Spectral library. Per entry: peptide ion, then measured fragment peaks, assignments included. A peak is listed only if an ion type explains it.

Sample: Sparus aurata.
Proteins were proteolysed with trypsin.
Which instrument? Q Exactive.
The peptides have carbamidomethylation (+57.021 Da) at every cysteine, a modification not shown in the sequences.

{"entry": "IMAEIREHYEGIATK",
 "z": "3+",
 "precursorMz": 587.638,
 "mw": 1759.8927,
 "data": [[758.888, 100, "y_13^2"], [217.136, 93, "a_2"], [824.408, 75, "y_14^2"], [136.075, 68, "imm(Y)"], [129.102, 47, "y_1-18"], [147.112, 35, "y_1"], [248.159, 31, "y_2"], [319.196, 27, "y_3"], [658.849, 23, "y_11^2"], [130.086, 23, "y_1-17"], [245.131, 20, "b_2"], [665.312, 20, "b_11^2"], [723.369, 14, "y_12^2"], [749.882, 11, "y_13-18^2"], [230.149, 10, "y_2-18"], [815.403, 10, "y_14-18^2"], [618.343, 9, "y_6"], [489.302, 9, "y_5"], [558.296, 9, "b_5"]]}
Assignment confidence: 99%

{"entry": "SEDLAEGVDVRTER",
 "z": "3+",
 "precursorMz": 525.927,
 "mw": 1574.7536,
 "data": [[566.289, 100, "y_10^2"], [680.343, 98, "y_12^2"], [330.691, 80, "y_5^2"], [189.086, 74, "a_2"], [217.081, 58, "b_2"], [332.107, 56, "b_3"], [622.831, 54, "y_11^2"], [466.250, 44, "y_8^2"], [175.118, 42, "y_1"], [530.771, 41, "y_9^2"], [158.092, 16, "y_1-17"], [758.378, 16, "y_6-17"], [427.180, 15, "b_4-18"]]}
Assignment confidence: 99%

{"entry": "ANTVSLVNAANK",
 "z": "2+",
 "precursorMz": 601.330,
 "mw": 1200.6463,
 "data": [[816.452, 100, "y_8"], [186.086, 76, "b_2"], [616.337, 58, "y_6"], [269.123, 58, "b_3-18"], [287.133, 51, "b_3"], [86.096, 43, "imm(L/I)"], [517.270, 32, "y_5"], [129.102, 26, "y_1-18"], [261.154, 25, "y_2"], [915.520, 23, "y_9"], [147.112, 21, "y_1"], [729.420, 19, "y_7"], [332.190, 17, "y_3"], [169.060, 17, "b_2-17"], [403.227, 16, "y_4"], [368.190, 16, "b_4-18"], [87.055, 14, "imm(N)"], [84.081, 14, "imm(K-17)"], [1016.568, 12, "y_10"], [499.782, 10, "y_10-18^2"], [158.091, 10, "a_2"], [130.086, 10, "y_1-17"], [257.122, 9, "NAA internal"], [259.138, 6, "a_3"], [500.243, 6, "y_5-17"], [244.127, 6, "y_2-17"]]}
Assignment confidence: 99%